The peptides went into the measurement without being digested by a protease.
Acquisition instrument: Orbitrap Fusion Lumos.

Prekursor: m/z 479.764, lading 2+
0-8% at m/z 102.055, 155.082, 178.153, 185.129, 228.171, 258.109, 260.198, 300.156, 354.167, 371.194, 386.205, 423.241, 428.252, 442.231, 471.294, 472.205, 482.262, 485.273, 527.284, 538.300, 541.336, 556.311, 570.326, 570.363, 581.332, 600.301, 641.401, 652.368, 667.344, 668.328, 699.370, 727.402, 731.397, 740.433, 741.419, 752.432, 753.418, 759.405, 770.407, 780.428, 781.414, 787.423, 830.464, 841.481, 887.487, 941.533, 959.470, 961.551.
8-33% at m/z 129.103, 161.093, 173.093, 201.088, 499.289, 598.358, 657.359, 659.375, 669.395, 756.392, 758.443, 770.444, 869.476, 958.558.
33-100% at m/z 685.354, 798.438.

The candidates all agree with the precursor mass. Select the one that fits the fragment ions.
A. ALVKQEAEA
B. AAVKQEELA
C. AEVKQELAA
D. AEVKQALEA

C.

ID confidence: 0.99
Fragment matches: 102.055 immonium E, 161.093 y2, 173.093 a2, 185.129 int LA, 201.088 b2, 228.171 int VK, 258.109 int QE, 300.156 b3, 371.194 int QEL, 386.205 int KQE, 428.252 b4, 442.231 int QELA, 485.273 int EVKQ, 499.289 int KQEL, 538.300 b5-18, 556.311 b5, 657.359 a6, 659.375 y6, 667.344 b6-18, 668.328 b6-17, 685.354 b6, 740.433 y7-18, 741.419 y7-17, 758.443 y7, 770.444 a7, 780.428 b7-18, 781.414 b7-17, 798.438 b7, 841.481 a8, 869.476 b8, 887.487 y8